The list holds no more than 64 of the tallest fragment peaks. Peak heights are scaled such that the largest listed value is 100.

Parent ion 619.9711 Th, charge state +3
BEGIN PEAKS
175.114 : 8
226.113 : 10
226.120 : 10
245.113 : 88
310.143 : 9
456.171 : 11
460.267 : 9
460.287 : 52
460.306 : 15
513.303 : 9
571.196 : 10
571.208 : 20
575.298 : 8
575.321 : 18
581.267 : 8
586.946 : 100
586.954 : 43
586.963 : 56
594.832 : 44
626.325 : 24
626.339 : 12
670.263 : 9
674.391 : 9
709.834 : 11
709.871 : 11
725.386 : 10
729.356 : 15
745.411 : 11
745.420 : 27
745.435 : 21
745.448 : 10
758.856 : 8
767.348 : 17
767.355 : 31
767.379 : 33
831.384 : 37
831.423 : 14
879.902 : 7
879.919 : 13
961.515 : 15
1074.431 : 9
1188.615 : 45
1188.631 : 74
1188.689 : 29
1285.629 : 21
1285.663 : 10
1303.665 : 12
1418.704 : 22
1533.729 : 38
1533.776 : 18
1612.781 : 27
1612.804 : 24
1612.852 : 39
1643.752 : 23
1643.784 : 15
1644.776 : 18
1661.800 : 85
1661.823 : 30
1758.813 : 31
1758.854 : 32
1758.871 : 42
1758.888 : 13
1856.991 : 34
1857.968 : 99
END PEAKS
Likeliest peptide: VPQDDDARTDAVDSVVR
Match confidence: 0.99
Chemical formula: C75H124N24O31; Theoretical neutral mass: 1856.8864 Da; Precursor mass error: +2.7 ppm; Share of listed intensity explained: 43%; Bond coverage: 12 of 16; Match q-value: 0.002
Identified fragments:
  175.11 y1+
  456.17 int PQDD
  460.29 y4+
  571.20 int PQDDD
  575.32 y5+
  586.95 y16+++
  594.83 y11++
  670.26 b6+
  674.39 y6+
  709.83 y13++
  745.42 y7+
  758.86 y14-NH3++
  767.36 y14++
  831.38 y15++
  879.92 y16++
  961.52 y9+
  1188.63 y11+
  1285.66 y12-H2O+
  1303.67 y12+
  1418.70 y13+
  1533.73 y14+
  1643.75 y15-H2O+
  1644.78 y15-NH3+
  1661.80 y15+
  1758.81 y16+

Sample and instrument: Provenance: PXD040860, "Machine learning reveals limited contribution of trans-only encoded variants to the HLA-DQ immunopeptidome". Taxonomy: Homo sapiens. Sample details: run type: fraction series; strain: IHW09093; material: HLA-homozygous B lymphoblastoid cells; medium: RPMI with 15% fetal bovine serum and sodium pyruvate; extract: HLA-DQ-bound peptides (SPVL3 antibody affinity eluate); fraction: RP-HPLC fraction 18. These are peptides measured without any protease digest. Acquired on TripleTOF 5600.